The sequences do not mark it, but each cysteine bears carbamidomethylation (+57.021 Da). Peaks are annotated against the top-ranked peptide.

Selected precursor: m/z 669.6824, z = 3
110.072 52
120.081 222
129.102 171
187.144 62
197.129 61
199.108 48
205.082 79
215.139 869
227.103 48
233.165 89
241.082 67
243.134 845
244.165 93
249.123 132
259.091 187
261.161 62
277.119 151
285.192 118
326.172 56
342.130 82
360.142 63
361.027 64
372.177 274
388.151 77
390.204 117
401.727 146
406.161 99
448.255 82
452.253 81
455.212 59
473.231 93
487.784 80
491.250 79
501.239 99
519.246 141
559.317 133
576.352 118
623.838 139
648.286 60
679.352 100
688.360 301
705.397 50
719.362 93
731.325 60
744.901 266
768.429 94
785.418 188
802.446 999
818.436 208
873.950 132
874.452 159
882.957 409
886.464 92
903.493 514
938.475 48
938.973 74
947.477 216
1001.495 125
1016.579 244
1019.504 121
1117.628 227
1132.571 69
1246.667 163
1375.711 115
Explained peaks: 1117.628 y_9; 559.317 y_9 2+; 1246.667 y_10; 623.838 y_10 2+; 1375.711 y_11; 688.360 y_11 2+; 744.901 y_12 2+; 818.436 y_13 2+; 882.957 y_14 2+; 947.477 y_15 2+; 243.134 b_2; 372.177 b_3; 519.246 b_4; 679.352 y_11-H2O 2+; 873.950 y_14-H2O 2+; 874.452 y_14-NH3 2+; 938.475 y_15-H2O 2+; 938.973 y_15-NH3 2+; 215.139 a_2; 259.091 EE internal; 120.081 imm. F
Possible identities: {"IEEFLEEVLCPPKYLK": 0.90}
Modified residues: only the fixed ones; Calculated mass: 2006.0435 Da; Precursor error: -9.0 ppm; Intensity explained: 49%; Cleavages seen: 7 of 15; Neutral mass: 2006.025 Da

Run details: organism=Homo sapiens. The digesting enzyme was trypsin. Acquired with HCD fragmentation.